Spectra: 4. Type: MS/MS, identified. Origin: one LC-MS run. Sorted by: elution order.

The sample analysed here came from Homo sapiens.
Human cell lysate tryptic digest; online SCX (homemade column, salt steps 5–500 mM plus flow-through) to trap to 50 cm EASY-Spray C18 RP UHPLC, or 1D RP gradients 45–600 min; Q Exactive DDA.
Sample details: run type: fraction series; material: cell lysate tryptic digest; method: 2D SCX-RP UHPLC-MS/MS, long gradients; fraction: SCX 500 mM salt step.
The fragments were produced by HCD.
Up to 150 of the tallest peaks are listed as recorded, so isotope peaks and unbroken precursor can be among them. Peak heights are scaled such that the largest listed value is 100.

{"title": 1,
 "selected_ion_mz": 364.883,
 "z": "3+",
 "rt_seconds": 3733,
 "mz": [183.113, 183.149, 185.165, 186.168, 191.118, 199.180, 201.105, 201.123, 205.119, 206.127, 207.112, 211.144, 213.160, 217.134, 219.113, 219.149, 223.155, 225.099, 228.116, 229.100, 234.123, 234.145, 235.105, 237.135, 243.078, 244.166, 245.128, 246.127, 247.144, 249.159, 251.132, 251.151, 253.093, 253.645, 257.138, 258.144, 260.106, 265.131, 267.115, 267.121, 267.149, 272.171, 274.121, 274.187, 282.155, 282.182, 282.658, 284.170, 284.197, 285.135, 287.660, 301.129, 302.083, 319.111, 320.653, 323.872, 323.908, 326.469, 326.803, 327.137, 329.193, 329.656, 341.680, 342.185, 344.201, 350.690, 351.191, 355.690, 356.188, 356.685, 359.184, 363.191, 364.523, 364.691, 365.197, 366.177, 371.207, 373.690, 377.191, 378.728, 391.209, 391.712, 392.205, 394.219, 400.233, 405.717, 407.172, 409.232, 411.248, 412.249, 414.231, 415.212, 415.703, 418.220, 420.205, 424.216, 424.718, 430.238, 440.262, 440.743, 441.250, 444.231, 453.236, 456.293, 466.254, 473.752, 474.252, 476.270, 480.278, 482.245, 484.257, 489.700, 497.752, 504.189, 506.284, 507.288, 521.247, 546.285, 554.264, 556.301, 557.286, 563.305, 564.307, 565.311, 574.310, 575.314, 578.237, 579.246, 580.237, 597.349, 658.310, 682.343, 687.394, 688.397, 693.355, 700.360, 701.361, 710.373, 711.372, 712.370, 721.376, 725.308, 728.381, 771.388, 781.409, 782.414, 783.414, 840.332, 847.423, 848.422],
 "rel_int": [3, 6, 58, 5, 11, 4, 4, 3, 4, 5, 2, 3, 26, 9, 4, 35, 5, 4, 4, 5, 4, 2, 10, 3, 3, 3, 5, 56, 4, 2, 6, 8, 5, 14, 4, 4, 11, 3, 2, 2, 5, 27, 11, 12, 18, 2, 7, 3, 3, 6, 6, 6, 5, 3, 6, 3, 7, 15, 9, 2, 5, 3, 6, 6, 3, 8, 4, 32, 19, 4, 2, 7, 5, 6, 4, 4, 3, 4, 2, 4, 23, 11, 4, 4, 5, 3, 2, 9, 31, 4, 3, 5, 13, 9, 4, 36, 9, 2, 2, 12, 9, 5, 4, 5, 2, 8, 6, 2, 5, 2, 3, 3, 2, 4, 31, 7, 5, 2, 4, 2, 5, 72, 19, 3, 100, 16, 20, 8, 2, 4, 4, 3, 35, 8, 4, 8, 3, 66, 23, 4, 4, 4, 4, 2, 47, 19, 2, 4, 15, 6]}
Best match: VLVAFGPHPR (0.99)
PTMs: none; Monoisotopic mass: 1091.6240 Da; Neutral mass: 1091.627 Da; Stretches of unproven order: V1-L2, P9-R10
Assignments: 185.17: a2, 186.17: a2 iso1, 205.12: y3²⁺, 213.16: b2, 253.65: y4²⁺, 272.17: y2, 282.16: y5²⁺, 282.66: y5²⁺ iso1, 284.20: internal LVA, 355.69: y6²⁺, 391.21: y7²⁺, 391.71: y7²⁺ iso1, 392.21: y3-NH3, 409.23: y3, 440.74: y8²⁺, 506.28: y4, 507.29: y4 iso1, 563.31: y5, 564.31: y5 iso1, 565.31: y5 iso2, 710.37: y6, 711.37: y6 iso1, 712.37: y6 iso2, 781.41: y7, 782.41: y7 iso1, 783.41: y7 iso2

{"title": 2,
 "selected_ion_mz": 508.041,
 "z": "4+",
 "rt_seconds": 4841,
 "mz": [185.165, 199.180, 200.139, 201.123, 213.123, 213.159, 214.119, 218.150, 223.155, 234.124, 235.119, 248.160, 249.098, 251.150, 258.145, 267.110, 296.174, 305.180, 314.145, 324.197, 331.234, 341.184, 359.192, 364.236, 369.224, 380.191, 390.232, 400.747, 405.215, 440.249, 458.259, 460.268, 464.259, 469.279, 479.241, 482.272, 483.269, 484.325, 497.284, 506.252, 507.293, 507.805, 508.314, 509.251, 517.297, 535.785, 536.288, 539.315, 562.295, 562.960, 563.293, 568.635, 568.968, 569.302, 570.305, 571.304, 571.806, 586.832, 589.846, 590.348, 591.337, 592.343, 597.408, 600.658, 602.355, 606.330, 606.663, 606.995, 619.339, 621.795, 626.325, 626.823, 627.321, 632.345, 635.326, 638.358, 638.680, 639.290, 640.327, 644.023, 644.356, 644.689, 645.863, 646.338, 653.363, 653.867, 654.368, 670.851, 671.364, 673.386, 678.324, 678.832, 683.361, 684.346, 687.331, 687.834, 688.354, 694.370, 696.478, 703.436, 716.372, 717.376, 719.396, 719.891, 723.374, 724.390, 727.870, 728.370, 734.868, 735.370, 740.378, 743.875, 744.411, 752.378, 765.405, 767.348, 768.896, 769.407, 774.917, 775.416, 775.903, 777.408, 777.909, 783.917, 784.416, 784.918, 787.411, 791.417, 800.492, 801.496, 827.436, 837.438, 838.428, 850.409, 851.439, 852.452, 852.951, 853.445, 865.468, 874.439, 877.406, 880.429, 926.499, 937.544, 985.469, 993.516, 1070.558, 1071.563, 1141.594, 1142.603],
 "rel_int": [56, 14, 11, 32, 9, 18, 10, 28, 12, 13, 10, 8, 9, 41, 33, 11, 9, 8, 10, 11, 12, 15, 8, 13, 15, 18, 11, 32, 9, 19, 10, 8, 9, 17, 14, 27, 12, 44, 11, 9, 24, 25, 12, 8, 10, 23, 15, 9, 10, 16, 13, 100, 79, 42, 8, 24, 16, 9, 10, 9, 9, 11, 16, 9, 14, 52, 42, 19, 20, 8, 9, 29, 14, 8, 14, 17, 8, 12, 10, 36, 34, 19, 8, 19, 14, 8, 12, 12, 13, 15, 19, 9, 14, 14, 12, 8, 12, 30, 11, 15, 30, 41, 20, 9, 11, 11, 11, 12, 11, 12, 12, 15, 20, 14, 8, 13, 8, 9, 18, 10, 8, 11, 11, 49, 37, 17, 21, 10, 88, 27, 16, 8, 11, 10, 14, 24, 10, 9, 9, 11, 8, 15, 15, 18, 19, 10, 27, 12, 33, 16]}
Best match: VLLHEMQIQHPTASLIAK (0.99)
PTMs: none; Monoisotopic mass: 2028.1190 Da; Neutral mass: 2028.135 Da; Stretches of unproven order: M6-Q7, I8-Q9, T12-L15, A17-K18
Assignments: 185.17: a2, 200.14: y2-H2O, 201.12: y2-NH3, 213.16: b2, 218.15: y2, 331.23: y3, 364.24: internal LLH, 380.19: internal LHE, 400.75: y8²⁺, 460.27: y9-H2O²⁺, 469.28: y9²⁺, 483.27: y17⁴⁺, 568.64: y15³⁺, 568.97: y15³⁺ iso1, 569.30: y15³⁺ iso2, 589.85: y11²⁺, 590.35: y11²⁺ iso1, 592.34: b5, 606.33: y16³⁺, 606.66: y16³⁺ iso1, 607.00: y16³⁺ iso2, 644.02: y17³⁺, 644.36: y17³⁺ iso1, 644.69: y17³⁺ iso2, 703.44: y7, 719.40: y13²⁺, 774.92: y14-H2O²⁺, 775.42: y14-H2O²⁺ iso1, 783.92: y14²⁺, 784.42: y14²⁺ iso1, 784.92: y14²⁺ iso2, 800.49: y8, 801.50: y8 iso1, 851.44: b7, 852.45: y15²⁺, 852.95: y15²⁺ iso1, 937.54: y9

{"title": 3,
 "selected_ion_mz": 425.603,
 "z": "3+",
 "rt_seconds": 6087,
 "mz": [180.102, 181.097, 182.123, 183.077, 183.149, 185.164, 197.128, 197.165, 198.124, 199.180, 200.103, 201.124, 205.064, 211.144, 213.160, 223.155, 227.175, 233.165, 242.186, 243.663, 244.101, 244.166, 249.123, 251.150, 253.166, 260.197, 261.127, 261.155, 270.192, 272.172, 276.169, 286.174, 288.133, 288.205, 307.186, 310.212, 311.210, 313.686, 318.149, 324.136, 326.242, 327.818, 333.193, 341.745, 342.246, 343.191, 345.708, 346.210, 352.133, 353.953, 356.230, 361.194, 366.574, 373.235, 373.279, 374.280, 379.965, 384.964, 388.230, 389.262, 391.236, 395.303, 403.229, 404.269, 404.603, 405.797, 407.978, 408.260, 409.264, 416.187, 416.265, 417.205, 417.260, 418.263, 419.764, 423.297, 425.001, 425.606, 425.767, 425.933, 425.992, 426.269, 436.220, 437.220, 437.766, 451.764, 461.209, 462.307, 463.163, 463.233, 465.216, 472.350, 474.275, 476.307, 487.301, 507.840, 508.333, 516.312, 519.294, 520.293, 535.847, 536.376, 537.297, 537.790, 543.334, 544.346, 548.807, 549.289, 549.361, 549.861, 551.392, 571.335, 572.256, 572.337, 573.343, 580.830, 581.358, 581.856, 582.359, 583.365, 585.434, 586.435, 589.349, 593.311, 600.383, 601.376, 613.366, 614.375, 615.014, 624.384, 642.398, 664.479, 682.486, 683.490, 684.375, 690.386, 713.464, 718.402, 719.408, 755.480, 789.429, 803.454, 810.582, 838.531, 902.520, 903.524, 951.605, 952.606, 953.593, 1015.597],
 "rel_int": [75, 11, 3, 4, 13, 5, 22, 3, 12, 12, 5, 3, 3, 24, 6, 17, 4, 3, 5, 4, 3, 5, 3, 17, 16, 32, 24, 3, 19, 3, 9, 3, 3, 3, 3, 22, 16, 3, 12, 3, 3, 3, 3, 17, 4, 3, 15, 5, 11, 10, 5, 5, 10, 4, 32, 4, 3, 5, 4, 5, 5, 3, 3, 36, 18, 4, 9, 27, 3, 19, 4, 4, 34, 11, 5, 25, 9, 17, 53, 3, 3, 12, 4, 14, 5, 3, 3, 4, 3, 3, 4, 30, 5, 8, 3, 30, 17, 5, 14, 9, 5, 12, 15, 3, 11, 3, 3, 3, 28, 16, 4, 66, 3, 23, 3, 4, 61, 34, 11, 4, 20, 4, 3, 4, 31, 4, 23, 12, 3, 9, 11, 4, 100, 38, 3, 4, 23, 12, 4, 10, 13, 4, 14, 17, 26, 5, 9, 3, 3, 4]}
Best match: LM(+15.99)GFKPLVLLK (0.99)
PTMs: oxidation on M2; Monoisotopic mass: 1273.7832 Da; Neutral mass: 1273.787 Da; Stretches of unproven order: L10-K11
Assignments: 197.13: b2-CH4SO, 242.19: y2-H2O, 260.20: y2, 261.13: b2, 310.21: internal PLV, 318.15: b3, 326.24: internal LVL, 333.19: internal GFK, 341.75: y6²⁺, 342.25: y6²⁺ iso1, 352.13: internal M(+15.99)GF, 373.28: y3, 374.28: y3 iso1, 404.27: precursor-CH4SO³⁺, 404.60: precursor-CH4SO³⁺ iso1, 405.80: y7²⁺, 423.30: internal PLVL, 437.22: a4, 451.76: b8²⁺, 465.22: b4, 472.35: y4, 507.84: y9²⁺, 549.36: y10-CH4SO²⁺, 549.86: y10-CH4SO²⁺ iso1, 581.36: y10²⁺, 581.86: y10²⁺ iso1, 582.36: y10²⁺ iso2, 585.43: y5, 586.44: y5 iso1, 593.31: b5, 682.49: y6, 683.49: y6 iso1, 803.45: b7, 810.58: y7, 902.52: b8, 903.52: b8 iso1, 951.61: b9-CH4SO, 952.61: b9-CH4SO iso1, 1015.60: b9

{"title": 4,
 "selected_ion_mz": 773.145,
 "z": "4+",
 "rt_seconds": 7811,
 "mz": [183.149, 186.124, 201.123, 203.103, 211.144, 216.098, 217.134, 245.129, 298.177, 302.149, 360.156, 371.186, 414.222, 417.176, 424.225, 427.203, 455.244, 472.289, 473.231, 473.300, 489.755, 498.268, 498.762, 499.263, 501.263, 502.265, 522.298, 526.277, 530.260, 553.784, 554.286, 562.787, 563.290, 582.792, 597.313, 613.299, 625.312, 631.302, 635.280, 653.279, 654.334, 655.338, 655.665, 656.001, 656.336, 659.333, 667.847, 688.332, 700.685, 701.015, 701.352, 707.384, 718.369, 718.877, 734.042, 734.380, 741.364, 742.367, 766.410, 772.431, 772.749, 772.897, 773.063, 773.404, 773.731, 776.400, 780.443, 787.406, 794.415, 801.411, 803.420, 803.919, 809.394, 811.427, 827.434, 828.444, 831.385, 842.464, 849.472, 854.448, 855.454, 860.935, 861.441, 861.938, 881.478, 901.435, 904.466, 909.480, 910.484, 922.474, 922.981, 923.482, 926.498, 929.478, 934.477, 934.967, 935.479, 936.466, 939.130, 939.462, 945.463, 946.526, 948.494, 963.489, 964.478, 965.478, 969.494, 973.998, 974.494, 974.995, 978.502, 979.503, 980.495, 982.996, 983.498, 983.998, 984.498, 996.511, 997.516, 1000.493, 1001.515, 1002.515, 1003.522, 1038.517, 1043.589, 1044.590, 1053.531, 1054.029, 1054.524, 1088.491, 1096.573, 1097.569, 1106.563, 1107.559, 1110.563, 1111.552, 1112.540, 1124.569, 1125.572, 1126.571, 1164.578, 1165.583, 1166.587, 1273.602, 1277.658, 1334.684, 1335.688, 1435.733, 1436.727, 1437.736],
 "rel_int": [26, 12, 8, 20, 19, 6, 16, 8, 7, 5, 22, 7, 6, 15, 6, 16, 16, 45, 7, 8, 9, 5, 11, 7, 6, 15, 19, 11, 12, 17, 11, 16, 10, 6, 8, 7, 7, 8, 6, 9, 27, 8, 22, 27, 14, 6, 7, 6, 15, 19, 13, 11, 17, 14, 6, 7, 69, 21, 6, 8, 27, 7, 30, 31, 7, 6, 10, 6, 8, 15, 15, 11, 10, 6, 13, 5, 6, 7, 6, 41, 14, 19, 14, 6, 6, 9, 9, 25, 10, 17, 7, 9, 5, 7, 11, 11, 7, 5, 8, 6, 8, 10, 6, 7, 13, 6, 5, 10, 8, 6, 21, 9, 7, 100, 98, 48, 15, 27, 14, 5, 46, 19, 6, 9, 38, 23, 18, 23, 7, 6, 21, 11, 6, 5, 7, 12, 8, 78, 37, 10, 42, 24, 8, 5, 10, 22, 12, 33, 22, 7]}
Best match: TTIRPPNESQPFDGITGLYFLSGAVHDR as its M+1 isotope (0.90)
PTMs: none; Monoisotopic mass: 3087.5414 Da; Neutral mass: 3088.551 Da (M+1 peak); Stretches of unproven order: I3-R4, P5-N7, G14-I15, H26-R28
Assignments: 201.12: internal LS, 203.10: b2, 216.10: internal SQ, 217.13: internal PF-CO, 245.13: internal PF, 298.18: b3-H2O, 360.16: internal PFD, 371.19: y7²⁺, 417.18: internal PFDG, 424.23: internal LYF, 427.20: y3, 455.24: b8²⁺, 472.29: b4, 489.76: b9-H2O²⁺, 498.76: b9²⁺, 499.26: b9²⁺ iso1, 501.26: y9²⁺, 526.28: y4, 530.26: internal PFDGI, 553.78: b10-H2O²⁺, 554.29: b10-H2O²⁺ iso1, 562.79: b10²⁺, 563.29: b10²⁺ iso1, 582.79: y10²⁺, 597.31: y5, 654.33: y6, 655.34: y6 iso1, 655.67: y18³⁺, 656.00: y18³⁺ iso1, 656.34: y18³⁺ iso2, 659.33: y12-NH3²⁺, 667.85: y12²⁺, 718.37: y13²⁺, 718.88: y13²⁺ iso1, 741.36: y7, 742.37: y7 iso1, 772.90: precursor⁴⁺, 780.44: b7, 794.42: y15-H2O²⁺, 803.42: y15²⁺, 803.92: y15²⁺ iso1, 854.45: y8, 855.45: y8 iso1, 860.94: y16²⁺, 861.44: y16²⁺ iso1, 861.94: y16²⁺ iso2, 909.48: b8, 910.48: b8 iso1, 934.48: y17²⁺, 974.00: y18-H2O²⁺, 974.49: y18-H2O²⁺ iso1, 975.00: y18-H2O²⁺ iso2, 978.50: b9-H2O, 979.50: b9-H2O iso1, 983.00: y18²⁺, 983.50: y18²⁺ iso1, 984.00: y18²⁺ iso2, 984.50: y18²⁺ iso3, 996.51: b9, 997.52: b9 iso1, 1001.52: y9, 1002.52: y9 iso1, 1003.52: y9 iso2, 1038.52: y19-NH3²⁺, 1096.57: a10, 1097.57: a10 iso1, 1106.56: b10-H2O, 1107.56: b10-H2O iso1, 1124.57: b10, 1125.57: b10 iso1, 1126.57: b10 iso2, 1164.58: y10, 1165.58: y10 iso1, 1166.59: y10 iso2, 1277.66: y11, 1334.68: y12, 1335.69: y12 iso1, 1435.73: y13, 1436.73: y13 iso1, 1437.74: y13 iso2